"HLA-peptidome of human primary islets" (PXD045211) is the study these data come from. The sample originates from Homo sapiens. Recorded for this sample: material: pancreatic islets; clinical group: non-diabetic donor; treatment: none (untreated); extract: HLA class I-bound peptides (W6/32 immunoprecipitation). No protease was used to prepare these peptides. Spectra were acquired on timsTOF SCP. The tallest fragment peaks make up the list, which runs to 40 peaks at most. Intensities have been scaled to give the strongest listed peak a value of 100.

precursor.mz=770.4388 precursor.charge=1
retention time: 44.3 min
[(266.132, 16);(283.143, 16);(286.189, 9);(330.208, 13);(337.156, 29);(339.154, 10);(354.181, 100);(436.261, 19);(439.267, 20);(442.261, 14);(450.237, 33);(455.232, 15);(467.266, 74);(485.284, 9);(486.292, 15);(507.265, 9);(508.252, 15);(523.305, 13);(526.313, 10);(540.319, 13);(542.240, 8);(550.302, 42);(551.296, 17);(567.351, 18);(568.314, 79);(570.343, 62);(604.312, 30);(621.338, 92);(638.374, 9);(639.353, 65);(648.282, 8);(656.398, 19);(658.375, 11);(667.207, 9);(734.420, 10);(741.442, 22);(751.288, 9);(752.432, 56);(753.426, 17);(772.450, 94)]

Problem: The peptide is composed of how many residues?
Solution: 8 amino acid residues.

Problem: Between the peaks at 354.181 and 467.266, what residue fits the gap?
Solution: The gap equals 113.085 and corresponds to leucine or isoleucine (L/I), which has a residue mass of 113.084.

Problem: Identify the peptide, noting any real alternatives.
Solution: NPAALTAL
Assignment confidence: 99%

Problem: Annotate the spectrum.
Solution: [(656.398, "y7"), (283.143, "b3"), (354.181, "b4"), (467.266, "b5"), (568.314, "b6"), (639.353, "b7"), (337.156, "b4-17"), (450.237, "b5-17"), (550.302, "b6-18"), (621.338, "b7-18"), (439.267, "a5"), (540.319, "a6"), (752.432, "prec-18"), (753.426, "prec-17"), (551.296, "b6-18 iso1")]

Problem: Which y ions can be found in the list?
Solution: y7.